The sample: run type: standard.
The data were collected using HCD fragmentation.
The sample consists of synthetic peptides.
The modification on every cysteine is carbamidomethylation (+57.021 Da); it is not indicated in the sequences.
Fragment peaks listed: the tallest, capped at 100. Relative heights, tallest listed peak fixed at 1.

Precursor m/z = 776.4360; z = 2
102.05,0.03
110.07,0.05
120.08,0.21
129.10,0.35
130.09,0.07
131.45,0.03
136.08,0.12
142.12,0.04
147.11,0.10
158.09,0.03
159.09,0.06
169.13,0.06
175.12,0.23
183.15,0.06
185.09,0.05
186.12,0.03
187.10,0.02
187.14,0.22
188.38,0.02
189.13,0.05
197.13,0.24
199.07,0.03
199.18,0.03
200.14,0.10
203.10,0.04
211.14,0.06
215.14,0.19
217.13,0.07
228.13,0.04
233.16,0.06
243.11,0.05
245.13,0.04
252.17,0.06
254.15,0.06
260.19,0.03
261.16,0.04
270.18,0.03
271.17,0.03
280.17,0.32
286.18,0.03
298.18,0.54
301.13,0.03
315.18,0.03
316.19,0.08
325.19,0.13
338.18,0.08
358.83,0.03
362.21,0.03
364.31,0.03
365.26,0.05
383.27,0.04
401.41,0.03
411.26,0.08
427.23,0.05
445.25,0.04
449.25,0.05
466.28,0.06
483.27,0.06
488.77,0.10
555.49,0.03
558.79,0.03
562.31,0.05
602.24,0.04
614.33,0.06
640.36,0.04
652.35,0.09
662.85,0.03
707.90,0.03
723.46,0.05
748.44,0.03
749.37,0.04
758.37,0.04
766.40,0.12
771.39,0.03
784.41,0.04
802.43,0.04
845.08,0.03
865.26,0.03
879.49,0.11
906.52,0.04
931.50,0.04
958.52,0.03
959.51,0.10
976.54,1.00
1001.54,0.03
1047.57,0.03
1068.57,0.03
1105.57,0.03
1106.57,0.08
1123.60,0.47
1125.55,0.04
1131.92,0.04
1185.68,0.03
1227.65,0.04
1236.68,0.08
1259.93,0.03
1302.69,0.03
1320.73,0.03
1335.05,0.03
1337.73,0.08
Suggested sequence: LTTIFPLNWKYR
ID confidence: 99%
Not ruled out: none
PTMs: none; Chemical formula: C76H114N18O17; Calculated monoisotopic mass: 1550.8609 Da; Precursor error: -2.2 ppm; Precursor neutral mass: 1550.857 Da
Fragment annotation: {"y1": 175.12, "y2": 338.18, "y3": 466.28, "y4": 652.35, "y5": 766.40, "y6": 879.49, "y7": 976.54, "y7²⁺": 488.77, "y8": 1123.60, "y8²⁺": 562.31, "y9": 1236.68, "y10": 1337.73, "b2": 215.14, "b3": 316.19, "y1-NH3": 158.09, "y3-NH3": 449.25, "y5-NH3": 749.37, "y7-NH3": 959.51, "y8-NH3": 1106.57, "b2-H2O": 197.13, "b3-H2O": 298.18, "b4-H2O": 411.26, "b9-H2O": 1068.57, "a2": 187.14, "int. PL-CO": 183.15, "int. TT-H2O": 185.09, "int. LN-CO": 200.14, "int. TT": 203.10, "int. PL": 211.14, "int. LN": 228.13, "int. IF-CO": 233.16, "int. IF": 261.16, "int. NW": 301.13, "int. WK": 315.18, "int. PLN": 325.19, "int. TIF": 362.21, "imm. F": 120.08, "imm. Y": 136.08, "imm. W": 159.09}